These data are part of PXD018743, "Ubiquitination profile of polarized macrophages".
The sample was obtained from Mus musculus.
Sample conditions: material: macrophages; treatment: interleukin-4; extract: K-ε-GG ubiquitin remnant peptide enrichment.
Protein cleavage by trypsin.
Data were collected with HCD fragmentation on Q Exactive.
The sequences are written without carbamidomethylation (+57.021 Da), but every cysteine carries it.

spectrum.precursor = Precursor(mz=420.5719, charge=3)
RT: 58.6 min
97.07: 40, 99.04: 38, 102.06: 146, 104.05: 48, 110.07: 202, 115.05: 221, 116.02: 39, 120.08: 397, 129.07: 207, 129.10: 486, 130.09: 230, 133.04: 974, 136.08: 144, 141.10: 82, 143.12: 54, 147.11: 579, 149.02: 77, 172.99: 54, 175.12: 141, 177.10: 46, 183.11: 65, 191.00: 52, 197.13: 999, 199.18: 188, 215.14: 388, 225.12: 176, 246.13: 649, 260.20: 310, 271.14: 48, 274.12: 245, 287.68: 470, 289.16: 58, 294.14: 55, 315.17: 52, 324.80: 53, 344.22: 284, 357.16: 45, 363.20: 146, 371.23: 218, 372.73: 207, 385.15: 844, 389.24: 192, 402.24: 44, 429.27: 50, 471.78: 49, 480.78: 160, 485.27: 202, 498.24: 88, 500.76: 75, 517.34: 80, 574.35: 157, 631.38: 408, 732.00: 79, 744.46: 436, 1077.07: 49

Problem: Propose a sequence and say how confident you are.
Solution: EICLLK(gg)ELK (confidence 99%)

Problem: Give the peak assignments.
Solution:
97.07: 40 ?, 99.04: 38 ?, 102.06: 146 a1, 104.05: 48 ?, 110.07: 202 ?, 115.05: 221 ?, 116.02: 39 ?, 120.08: 397 ?, 129.07: 207 ?, 129.10: 486 y1-H2O, 130.09: 230 y1-NH3, 133.04: 974 imm. C(cam), 136.08: 144 ?, 141.10: 82 ?, 143.12: 54 ?, 147.11: 579 y1, 149.02: 77 ?, 172.99: 54 ?, 175.12: 141 ?, 177.10: 46 ?, 183.11: 65 ?, 191.00: 52 ?, 197.13: 999 ?, 199.18: 188 ?, 215.14: 388 a2, 225.12: 176 b2-H2O, 246.13: 649 ?, 260.20: 310 y2, 271.14: 48 ?, 274.12: 245 ?, 287.68: 470 ?, 289.16: 58 ?, 294.14: 55 ?, 315.17: 52 ?, 324.80: 53 ?, 344.22: 284 ?, 357.16: 45 ?, 363.20: 146 ?, 371.23: 218 y3-H2O, 372.73: 207 y5^2, 385.15: 844 b3-H2O, 389.24: 192 y3, 402.24: 44 ?, 429.27: 50 y6^2, 471.78: 49 ?, 480.78: 160 ?, 485.27: 202 LK(gg)E internal, 498.24: 88 b4-H2O, 500.76: 75 b7^2, 517.34: 80 ?, 574.35: 157 ?, 631.38: 408 y4, 732.00: 79 ?, 744.46: 436 y5, 1077.07: 49 ?